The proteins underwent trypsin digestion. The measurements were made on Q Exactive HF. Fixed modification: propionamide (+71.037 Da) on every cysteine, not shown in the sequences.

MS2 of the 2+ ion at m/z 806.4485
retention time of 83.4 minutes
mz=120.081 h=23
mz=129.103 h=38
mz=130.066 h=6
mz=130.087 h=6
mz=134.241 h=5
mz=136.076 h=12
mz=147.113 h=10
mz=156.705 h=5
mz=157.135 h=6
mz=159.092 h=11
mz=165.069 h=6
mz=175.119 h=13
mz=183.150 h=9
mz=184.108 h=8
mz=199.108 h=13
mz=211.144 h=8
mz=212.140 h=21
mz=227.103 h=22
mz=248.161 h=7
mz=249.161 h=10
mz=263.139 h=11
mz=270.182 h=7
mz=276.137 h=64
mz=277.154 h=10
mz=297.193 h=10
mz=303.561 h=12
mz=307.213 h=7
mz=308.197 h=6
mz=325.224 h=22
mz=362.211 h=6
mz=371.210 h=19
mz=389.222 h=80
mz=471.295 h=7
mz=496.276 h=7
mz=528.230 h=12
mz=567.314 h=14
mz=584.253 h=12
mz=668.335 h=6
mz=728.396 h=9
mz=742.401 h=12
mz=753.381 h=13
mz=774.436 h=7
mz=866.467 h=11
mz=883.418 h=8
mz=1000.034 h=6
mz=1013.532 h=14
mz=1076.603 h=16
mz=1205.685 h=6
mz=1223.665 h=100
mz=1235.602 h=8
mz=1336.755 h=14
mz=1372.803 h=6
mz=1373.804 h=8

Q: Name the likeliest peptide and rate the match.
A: M(+15.99)KLPIFIADAFTTK
Posterior probability: 90%

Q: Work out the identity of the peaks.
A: 120.081 (F immonium); 129.103 (y1-H2O); 130.087 (y1-NH3); 147.113 (y1); 183.150 (internal-LP-CO); 211.144 (internal-LP); 212.140 (b2-CH4SO); 248.161 (y2); 276.137 (b2); 325.224 (b3-CH4SO); 371.210 (b3-H2O); 389.222 (b3); 471.295 (internal-LPIF); 496.276 (y4); 567.314 (y5); 753.381 (y7); 866.467 (y8); 1013.532 (y9); 1223.665 (y11); 1336.755 (y12)

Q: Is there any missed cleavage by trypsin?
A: The number of missed sites is 1: after K2.

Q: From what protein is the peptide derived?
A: Phenazine biosynthesis-like domain-containing protein (PBLD, Q2HJF4), residues 1 to 14.